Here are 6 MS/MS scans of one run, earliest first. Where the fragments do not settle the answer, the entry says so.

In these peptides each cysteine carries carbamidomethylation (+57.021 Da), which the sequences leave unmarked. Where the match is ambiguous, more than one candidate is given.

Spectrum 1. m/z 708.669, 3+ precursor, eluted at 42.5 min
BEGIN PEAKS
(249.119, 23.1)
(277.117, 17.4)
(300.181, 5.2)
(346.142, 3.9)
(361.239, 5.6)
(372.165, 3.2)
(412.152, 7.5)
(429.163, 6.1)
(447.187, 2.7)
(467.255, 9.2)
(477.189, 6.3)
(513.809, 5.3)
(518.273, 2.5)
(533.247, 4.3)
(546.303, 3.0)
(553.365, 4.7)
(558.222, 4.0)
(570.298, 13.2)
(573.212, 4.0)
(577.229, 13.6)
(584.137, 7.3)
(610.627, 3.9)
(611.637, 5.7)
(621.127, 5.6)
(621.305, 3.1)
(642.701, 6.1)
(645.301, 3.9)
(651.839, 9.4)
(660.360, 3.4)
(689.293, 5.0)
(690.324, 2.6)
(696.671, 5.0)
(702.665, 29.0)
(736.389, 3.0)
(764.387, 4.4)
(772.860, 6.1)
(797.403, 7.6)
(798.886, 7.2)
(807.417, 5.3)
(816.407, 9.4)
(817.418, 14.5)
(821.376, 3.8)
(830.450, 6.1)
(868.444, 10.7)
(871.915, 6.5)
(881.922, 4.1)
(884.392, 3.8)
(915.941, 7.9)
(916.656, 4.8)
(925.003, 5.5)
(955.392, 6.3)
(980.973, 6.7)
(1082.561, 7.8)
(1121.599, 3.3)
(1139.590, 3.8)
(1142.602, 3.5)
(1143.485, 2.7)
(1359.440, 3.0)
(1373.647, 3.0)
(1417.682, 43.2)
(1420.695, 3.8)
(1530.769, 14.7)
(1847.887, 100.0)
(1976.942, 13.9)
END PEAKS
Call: FESETIDYGTIAHNADGKR (confident, 99%)
PTMs: none; Theoretical neutral mass: 2122.9920 Da; Bond coverage: 12 of 18; Protein match: DUF1573 domain-containing protein (Fjoh_1722, A5FJ62); Precursor neutral mass: 2122.985 Da; Stretches of unproven order: S3-E4, H13-N14, A15-R19
Fragment ions: a2 (249.12), b2 (277.12), b3-H2O (346.14), y5 (546.30), y11++ (570.30), y12++ (651.84), precursor-H2O+++ (702.67), y7 (797.40), y15-H2O++ (807.42), y15++ (816.41), y8 (868.44), y16-H2O++ (871.92), y17-NH3++ (915.94), y10 (1082.56), y11-H2O (1121.60), y11 (1139.59), b10 (1143.49), y13 (1417.68), y14 (1530.77), y17 (1847.89), y18 (1976.94)

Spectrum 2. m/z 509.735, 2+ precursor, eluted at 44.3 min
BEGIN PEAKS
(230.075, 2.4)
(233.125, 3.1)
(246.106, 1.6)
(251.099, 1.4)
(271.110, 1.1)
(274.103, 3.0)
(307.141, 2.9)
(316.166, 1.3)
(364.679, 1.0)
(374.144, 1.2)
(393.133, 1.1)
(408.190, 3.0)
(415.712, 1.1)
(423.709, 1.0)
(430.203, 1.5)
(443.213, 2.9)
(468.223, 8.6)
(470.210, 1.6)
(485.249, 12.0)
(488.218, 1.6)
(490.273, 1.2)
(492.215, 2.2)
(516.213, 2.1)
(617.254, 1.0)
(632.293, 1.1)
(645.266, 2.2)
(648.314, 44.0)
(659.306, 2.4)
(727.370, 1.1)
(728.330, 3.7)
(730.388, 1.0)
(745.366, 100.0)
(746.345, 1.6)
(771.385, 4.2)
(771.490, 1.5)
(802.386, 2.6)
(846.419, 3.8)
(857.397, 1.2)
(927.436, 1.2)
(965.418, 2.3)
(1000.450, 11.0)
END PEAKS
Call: N[+0.9840]GTPYFYR (probable, 95%)
PTMs: deamidation on N1; Theoretical neutral mass: 1017.4556 Da; Bond coverage: 4 of 7; Precursor neutral mass: 1017.455 Da; Stretches of unproven order: N1-G2, F6-R8
Fragment ions: a3 (246.11), b3 (274.10), y5-NH3++ (364.68), int. PYF (408.19), y6++ (423.71), y7-H2O++ (443.21), y3-NH3 (468.22), y3 (485.25), b5-H2O (516.21), y4 (648.31), y5 (745.37), y6 (846.42)

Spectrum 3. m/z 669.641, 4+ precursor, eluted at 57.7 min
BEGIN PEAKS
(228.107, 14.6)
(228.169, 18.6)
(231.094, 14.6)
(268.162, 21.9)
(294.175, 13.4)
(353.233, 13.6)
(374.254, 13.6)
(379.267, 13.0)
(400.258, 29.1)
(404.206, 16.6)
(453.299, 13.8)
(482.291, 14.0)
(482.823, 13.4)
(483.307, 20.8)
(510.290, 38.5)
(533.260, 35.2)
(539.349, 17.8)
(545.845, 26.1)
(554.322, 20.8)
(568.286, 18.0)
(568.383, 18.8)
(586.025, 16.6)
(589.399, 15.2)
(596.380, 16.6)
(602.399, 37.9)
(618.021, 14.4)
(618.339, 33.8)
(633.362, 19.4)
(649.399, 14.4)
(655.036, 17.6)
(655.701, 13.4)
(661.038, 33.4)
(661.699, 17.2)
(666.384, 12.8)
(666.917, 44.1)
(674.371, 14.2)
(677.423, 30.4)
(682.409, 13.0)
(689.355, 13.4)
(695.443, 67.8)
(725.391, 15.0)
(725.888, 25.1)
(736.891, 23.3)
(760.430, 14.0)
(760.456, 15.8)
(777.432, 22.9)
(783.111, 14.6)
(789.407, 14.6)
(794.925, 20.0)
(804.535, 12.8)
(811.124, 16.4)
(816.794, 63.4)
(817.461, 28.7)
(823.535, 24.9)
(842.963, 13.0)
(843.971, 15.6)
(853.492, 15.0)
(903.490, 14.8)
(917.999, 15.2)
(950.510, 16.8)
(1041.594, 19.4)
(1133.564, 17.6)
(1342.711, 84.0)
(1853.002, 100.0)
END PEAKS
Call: KVTAPVVKPAVIEPITEIKEEN[+0.9840]AAK (possible, 50%); KVTAPVVKPAVIEPITEIKEENAAK as its M+1 isotope (unlikely, 10%)
Precursor neutral mass: 2674.535 Da
Fragment ions (first sequence): b2 (228.17), b4 (400.26), y4 (404.21), y5 (533.26), b11++ (545.85), int. PITEI (554.32), a6 (568.38), b6 (596.38), b12++ (602.40), y17+++ (618.34), y18+++ (661.04), b13++ (666.92), b7-H2O (677.42), b7 (695.44), y13++ (736.89), y22+++ (783.11), y23+++ (816.79), b8 (823.54), y15++ (842.96), y8 (903.49), y17-H2O++ (918.00), y10 (1133.56), y17 (1853.00)

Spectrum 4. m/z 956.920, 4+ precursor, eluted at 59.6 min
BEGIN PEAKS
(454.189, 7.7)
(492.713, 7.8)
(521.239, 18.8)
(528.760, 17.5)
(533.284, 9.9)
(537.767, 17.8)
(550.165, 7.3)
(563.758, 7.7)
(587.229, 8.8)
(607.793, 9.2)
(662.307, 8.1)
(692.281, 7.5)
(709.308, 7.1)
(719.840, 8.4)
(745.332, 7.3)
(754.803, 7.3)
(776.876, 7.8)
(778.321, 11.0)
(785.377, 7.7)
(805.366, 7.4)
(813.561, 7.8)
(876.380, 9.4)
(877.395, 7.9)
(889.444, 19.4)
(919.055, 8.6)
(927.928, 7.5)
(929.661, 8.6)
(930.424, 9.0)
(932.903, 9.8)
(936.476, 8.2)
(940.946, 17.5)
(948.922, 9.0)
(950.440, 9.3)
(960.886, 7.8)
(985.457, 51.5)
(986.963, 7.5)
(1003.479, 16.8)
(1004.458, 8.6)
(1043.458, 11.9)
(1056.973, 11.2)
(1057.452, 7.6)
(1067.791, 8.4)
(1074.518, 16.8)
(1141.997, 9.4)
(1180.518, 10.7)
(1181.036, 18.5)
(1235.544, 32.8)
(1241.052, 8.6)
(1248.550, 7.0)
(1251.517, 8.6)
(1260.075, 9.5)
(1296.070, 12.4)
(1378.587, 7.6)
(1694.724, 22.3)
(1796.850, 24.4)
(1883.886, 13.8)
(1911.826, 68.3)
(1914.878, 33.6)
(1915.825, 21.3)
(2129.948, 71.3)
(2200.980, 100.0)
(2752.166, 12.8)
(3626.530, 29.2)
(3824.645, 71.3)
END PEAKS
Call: VVGKDEFNNACACSAACSSGAMVFGDVN[+0.9840]DKESEVAK (likely, 70%)
Precursor neutral mass: 3823.651 Da
Fragment ions: b10-H2O++ (528.76), y5 (533.28), b10++ (537.77), y13++ (719.84), b8 (889.44), b9-H2O (985.46), b9 (1003.48), y20-H2O++ (1056.97), y20-NH3++ (1057.45), b10 (1074.52), y23++ (1180.52), y24-H2O++ (1251.52), y25++ (1296.07), b16 (1694.72), y17 (1796.85), y18 (1883.89), y34 (3626.53), precursor (3824.65)

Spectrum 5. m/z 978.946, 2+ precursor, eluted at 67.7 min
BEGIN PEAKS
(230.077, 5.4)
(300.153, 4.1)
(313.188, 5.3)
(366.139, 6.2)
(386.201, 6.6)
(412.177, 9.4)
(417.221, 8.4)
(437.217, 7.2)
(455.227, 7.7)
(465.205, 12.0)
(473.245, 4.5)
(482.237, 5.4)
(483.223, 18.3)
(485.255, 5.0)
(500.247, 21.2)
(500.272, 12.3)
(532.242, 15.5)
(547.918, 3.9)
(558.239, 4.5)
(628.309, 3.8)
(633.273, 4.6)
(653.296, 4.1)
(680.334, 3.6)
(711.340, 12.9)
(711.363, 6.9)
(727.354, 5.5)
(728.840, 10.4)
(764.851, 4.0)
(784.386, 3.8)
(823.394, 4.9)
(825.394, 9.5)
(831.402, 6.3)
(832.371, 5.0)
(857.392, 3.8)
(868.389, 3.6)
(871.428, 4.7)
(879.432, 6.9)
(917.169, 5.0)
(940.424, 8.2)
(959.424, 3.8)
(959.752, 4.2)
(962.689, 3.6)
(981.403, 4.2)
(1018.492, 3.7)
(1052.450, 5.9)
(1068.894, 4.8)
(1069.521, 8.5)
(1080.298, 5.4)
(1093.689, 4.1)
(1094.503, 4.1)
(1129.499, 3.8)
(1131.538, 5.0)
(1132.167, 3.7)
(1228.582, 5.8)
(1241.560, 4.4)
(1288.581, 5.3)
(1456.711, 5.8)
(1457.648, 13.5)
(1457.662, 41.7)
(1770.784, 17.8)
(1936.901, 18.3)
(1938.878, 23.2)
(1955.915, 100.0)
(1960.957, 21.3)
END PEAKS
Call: SVANGAPAYWN[+0.9840]NPYFER (likely, 75%)
Precursor neutral mass: 1955.877 Da
Fragment ions: b5-NH3 (412.18), b6-H2O (482.24), b6-NH3 (483.22), b6 (500.25), y5 (711.34), y12++ (764.85), y6 (825.39), b9 (831.40), y7 (940.42), y11 (1457.65), y15 (1770.78)

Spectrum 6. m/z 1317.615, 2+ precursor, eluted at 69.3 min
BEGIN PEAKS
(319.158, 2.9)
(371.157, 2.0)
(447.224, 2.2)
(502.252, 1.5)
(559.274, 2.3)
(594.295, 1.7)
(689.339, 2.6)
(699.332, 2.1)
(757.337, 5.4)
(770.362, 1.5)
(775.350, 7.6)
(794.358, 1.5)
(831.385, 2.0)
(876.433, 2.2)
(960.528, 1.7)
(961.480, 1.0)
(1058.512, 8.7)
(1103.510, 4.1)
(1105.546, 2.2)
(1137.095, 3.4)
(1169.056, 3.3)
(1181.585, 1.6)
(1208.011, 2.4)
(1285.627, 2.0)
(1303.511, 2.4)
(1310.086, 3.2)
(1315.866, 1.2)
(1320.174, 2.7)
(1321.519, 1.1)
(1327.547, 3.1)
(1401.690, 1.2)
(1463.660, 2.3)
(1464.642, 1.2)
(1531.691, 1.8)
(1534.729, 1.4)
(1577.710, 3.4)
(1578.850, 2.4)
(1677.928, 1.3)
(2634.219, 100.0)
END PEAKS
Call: DLTTAGASASDIMN[+0.9840]NIPSVNVDQDGK (likely, 80%); DLTTAGASASDIMNN[+0.9840]IPSVNVDQDGK (unlikely, 10%)
Precursor neutral mass: 2633.215 Da
Fragment ions (first sequence): y3 (319.16), y4 (447.22), b5 (502.25), b6 (559.27), b8-H2O (699.33), y7-H2O (757.34), b9-H2O (770.36), y7 (775.35), y10 (1058.51), b12 (1103.51), y12 (1285.63), b15 (1463.66), y14 (1531.69), precursor (2634.22)

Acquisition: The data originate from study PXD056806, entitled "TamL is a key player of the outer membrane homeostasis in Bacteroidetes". The biological material was derived from Flavobacterium johnsoniae. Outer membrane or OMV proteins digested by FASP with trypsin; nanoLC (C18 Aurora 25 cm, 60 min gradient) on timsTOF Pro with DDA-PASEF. Conditions of this sample: medium: CYE medium. Proteolysis was carried out with trypsin. Mass spectrometer: timsTOF Pro.